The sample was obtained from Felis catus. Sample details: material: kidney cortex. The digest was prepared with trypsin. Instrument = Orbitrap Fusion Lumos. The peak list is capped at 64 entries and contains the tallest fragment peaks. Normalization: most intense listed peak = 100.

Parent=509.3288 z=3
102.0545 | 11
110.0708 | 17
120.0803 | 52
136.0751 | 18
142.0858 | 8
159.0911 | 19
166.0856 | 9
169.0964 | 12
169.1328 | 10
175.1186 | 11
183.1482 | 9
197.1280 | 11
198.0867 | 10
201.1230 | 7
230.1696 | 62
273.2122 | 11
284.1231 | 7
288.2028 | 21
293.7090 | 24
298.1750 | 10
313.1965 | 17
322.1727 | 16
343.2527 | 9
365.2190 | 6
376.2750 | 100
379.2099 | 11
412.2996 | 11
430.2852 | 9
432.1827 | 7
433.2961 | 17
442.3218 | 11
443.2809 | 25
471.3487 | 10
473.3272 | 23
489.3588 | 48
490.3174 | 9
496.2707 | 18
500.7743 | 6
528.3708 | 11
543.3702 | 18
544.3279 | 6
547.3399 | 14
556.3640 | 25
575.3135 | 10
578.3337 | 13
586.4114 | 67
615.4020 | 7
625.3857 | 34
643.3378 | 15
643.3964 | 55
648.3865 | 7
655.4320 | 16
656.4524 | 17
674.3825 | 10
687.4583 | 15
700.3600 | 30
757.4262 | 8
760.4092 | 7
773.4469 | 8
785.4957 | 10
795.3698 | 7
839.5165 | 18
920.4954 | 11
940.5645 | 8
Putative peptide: [+229.1629]-VNLSPVTPLK[+229.1629]
Probability correct: 99%
PTMs: a TMT 6/10/11-plex tag on the N-terminus and a TMT 6/10/11-plex tag on K10 | Calculated monoisotopic mass: 1524.9645 Da | Matched intensity: 46% | Bonds covered: 7 of 9 | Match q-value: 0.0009 | Source protein: DUF4592 domain-containing protein (CRACD, A0ABI7VY43) | Residues: 708-717 | Protein's organism: Felis catus | Neutral mass: 1524.965 Da | Residues the ladder does not order: V1-N2, P5-V6
Fragment annotation:
376.2750  y1
489.3588  y2
586.4114  y3
293.7090  y3²⁺
687.4583  y4
443.2809  b2
556.3640  b3
643.3964  b4
839.5165  b6
940.5645  b7
471.3487  y2-H2O
625.3857  b4-H2O
528.3708  a3
615.4020  a4
298.1750  int LSP
230.1696  cleaved tag